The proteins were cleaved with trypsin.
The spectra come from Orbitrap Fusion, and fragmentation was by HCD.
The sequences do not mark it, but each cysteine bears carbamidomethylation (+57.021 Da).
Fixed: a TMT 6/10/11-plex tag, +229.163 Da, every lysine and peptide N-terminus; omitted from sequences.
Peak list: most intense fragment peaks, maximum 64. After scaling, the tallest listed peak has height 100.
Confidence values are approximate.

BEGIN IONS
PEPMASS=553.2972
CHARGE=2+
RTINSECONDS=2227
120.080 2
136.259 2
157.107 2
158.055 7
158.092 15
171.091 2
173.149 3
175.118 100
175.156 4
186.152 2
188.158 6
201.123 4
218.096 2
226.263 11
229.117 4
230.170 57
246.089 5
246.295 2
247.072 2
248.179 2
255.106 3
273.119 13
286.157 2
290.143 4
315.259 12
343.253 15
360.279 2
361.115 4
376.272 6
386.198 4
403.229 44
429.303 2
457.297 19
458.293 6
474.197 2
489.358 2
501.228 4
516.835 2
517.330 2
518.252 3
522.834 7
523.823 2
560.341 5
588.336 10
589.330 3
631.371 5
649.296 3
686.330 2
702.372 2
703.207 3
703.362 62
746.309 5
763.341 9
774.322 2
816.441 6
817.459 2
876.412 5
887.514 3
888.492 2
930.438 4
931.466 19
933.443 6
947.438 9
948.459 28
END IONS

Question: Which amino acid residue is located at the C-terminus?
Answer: Arginine, written R.

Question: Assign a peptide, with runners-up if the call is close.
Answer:
1. LNMDLDR | secure, 99%

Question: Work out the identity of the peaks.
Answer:
  175.118 y1
  290.143 y2
  403.229 y3
  518.252 y4
  649.296 y5
  763.341 y6
  343.253 b1
  457.297 b2
  588.336 b3
  703.362 b4
  816.441 b5
  931.466 b6
  157.107 y1-H2O
  158.092 y1-NH3
  273.119 y2-NH3
  386.198 y3-NH3
  501.228 y4-NH3
  746.309 y6-NH3
  686.330 b4-NH3
  315.259 a1
  429.303 a2
  560.341 a3
  201.123 int(DL-CO)
  218.096 int(NM-CO)
  229.117 int(DL)
  246.089 int(NM)
  247.072 int(MD)
  361.115 int(NMD)
  474.197 int(NMDL)
  230.170 cleaved tag